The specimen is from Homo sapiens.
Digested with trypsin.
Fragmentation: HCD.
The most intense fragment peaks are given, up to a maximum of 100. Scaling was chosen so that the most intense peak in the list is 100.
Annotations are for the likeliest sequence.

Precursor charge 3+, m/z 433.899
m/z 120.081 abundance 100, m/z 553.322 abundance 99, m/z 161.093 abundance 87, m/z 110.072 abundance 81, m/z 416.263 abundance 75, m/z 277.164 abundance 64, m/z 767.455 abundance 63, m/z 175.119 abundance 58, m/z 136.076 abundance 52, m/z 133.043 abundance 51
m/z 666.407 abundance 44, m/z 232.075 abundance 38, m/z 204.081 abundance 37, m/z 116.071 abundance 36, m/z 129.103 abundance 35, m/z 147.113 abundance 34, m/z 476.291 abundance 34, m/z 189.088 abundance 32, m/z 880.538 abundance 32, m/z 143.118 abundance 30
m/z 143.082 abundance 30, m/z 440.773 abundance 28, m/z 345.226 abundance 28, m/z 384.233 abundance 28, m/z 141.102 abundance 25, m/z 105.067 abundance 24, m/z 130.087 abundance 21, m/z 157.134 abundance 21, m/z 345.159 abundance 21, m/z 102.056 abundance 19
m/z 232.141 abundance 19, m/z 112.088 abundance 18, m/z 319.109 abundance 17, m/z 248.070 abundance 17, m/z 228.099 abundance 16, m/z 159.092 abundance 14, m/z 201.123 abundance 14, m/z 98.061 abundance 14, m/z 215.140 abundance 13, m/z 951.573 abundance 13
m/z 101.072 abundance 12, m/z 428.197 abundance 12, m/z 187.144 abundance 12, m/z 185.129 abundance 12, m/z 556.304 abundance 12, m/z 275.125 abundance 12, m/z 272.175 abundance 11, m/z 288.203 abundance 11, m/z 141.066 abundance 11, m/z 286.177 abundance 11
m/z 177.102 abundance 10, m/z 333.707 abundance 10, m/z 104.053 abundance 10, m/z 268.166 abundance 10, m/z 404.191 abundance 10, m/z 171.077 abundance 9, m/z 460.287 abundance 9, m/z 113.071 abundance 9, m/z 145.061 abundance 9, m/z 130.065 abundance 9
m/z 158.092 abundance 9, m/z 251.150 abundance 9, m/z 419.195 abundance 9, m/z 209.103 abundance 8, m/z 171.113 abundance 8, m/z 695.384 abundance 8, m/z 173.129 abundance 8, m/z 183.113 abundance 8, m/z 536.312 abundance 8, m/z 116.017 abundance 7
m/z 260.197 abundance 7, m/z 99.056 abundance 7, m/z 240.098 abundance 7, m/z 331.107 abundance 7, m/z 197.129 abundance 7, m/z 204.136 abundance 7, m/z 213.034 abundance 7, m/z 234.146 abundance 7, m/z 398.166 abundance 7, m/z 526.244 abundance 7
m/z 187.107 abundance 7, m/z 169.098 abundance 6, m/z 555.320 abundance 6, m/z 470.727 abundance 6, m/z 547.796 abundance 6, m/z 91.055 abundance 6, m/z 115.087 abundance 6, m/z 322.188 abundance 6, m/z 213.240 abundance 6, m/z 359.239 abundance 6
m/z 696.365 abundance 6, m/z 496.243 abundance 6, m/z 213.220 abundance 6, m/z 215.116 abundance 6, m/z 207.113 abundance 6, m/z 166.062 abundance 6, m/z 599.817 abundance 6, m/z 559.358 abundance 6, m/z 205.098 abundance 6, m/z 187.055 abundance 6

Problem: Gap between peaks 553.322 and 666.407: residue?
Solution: The residue matching the gap of 113.085 is leucine or isoleucine (L/I), residue mass 113.084.

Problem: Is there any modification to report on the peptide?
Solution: Yes, report carbamidomethylation on C3.

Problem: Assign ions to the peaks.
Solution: 175.119 [y(1)]; 232.141 [y(2)]; 345.226 [y(3)]; 416.263 [y(4)]; 553.322 [y(5)]; 277.164 [y(5)^2+]; 666.407 [y(6)]; 333.707 [y(6)^2+]; 767.455 [y(7)]; 384.233 [y(7)^2+]; 880.538 [y(8)]; 440.773 [y(8)^2+]; 951.573 [y(9)]; 476.291 [y(9)^2+]; 556.304 [y(10)^2+]; 599.817 [y(11)^2+]; 189.088 [b(2)]; 158.092 [y(1)-NH3]; 215.116 [y(2)-NH3]; 547.796 [y(10)-NH3^2+]; 171.077 [b(2)-H2O]; 331.107 [b(3)-H2O]; 161.093 [a(2)]; 143.118 [internal-IG-CO]; 157.134 [internal-AL-CO]; 171.113 [internal-IG]; 185.129 [internal-AL]; 187.144 [internal-LT-CO]; 197.129 [internal-LT-H2O]; 204.081 [internal-C(+57.02)A-CO]; 209.103 [internal-HA]; 215.140 [internal-LT]; 232.075 [internal-C(+57.02)A]; 248.070 [internal-SC(+57.02)]; 251.150 [internal-IH]; 268.166 [internal-ALT-H2O]; 286.177 [internal-ALT]; 319.109 [internal-SC(+57.02)A]; 322.188 [internal-IHA]; 345.159 [internal-C(+57.02)AL]; 110.072 [Imm-H]; 112.088 [Imm-R-NH3]; 133.043 [Imm-C(cam)]

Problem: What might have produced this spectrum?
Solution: TSC(+57.02)ALTIHAIGR
Posterior probability: 0.99

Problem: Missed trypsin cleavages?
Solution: Missed cleavages: none.

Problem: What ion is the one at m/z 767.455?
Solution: That peak, m/z 767.455, is y(7): the last 7 residues (TIHAIGR), charge 1+.

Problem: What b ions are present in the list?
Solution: b2.